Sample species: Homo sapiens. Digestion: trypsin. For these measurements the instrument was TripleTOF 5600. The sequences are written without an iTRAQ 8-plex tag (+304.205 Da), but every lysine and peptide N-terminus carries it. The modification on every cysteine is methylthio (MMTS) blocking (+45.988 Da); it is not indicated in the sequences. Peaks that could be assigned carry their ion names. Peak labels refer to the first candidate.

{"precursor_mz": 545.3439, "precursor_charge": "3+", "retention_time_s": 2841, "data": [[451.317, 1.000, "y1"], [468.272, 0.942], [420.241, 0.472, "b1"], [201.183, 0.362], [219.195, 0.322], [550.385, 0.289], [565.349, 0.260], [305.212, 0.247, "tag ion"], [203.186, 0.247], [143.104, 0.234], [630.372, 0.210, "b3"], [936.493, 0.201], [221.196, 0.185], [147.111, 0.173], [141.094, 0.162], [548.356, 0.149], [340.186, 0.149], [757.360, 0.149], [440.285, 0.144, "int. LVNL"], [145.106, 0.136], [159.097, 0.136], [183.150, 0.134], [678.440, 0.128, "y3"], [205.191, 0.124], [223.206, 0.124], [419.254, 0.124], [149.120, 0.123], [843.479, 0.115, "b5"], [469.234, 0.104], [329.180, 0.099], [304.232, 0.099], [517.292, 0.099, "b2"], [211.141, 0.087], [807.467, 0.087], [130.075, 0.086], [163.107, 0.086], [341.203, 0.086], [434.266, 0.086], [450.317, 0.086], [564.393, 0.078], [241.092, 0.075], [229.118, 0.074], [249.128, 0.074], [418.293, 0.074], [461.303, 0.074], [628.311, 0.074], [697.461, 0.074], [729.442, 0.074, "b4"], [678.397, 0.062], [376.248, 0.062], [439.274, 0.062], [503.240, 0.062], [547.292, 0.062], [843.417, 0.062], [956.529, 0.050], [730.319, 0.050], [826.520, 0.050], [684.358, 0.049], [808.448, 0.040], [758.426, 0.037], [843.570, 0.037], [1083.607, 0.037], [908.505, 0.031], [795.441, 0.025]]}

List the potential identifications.
DPLVNLINK [firm, 99%]

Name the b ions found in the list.
b1, b2, b3, b4 and b5.

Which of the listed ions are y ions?
y1 and y3.

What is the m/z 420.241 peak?
m/z: 420.241 | Ion: b1 | Description: the first residue (D), charge 1+

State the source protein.
Scavenger receptor class B member 1 (SCARB1, Q8WTV0), residues 185 to 193.